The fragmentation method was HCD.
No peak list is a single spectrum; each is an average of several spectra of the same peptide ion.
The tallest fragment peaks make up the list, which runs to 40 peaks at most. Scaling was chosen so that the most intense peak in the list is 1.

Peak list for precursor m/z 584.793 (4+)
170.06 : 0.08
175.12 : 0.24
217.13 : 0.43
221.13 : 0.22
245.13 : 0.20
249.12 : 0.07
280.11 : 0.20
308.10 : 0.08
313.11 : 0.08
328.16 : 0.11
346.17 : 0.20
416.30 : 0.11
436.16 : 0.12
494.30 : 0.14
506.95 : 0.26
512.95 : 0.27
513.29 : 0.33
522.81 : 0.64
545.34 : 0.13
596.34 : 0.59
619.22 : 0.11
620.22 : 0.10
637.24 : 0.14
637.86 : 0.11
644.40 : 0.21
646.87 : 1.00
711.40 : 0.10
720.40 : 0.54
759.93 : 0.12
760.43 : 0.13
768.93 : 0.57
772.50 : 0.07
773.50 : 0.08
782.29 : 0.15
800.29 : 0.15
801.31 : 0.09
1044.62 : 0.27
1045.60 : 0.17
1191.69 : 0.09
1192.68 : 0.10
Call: C(cam)FQGSGYPFTFGGGTKVEIKR
Confidence: confident
Monoisotopic mass: 2335.1419 Da
Explained intensity: 90%
Fragment ions:
175.12  y1
217.13  PF-CO internal
221.13  FT-CO internal
245.13  PF internal
249.12  FT internal
280.11  a2
308.10  b2
328.16  PFT-H2O internal
346.17  PFT internal
416.30  y3
436.16  b3
494.30  y9²⁺
512.95  y14³⁺
513.29  y14³⁺ 13C
522.81  y10²⁺
545.34  y4
596.34  y11²⁺
619.22  b6-H2O
637.24  b6
637.86  y12-H2O²⁺
644.40  y5
646.87  y12²⁺
711.40  y13-H2O²⁺
720.40  y13²⁺
759.93  y14-H2O²⁺
760.43  y14-H2O²⁺ 13C
768.93  y14²⁺
772.50  y6
782.29  b7-H2O
800.29  b7
1044.62  y10
1191.69  y11
1192.68  y11 13C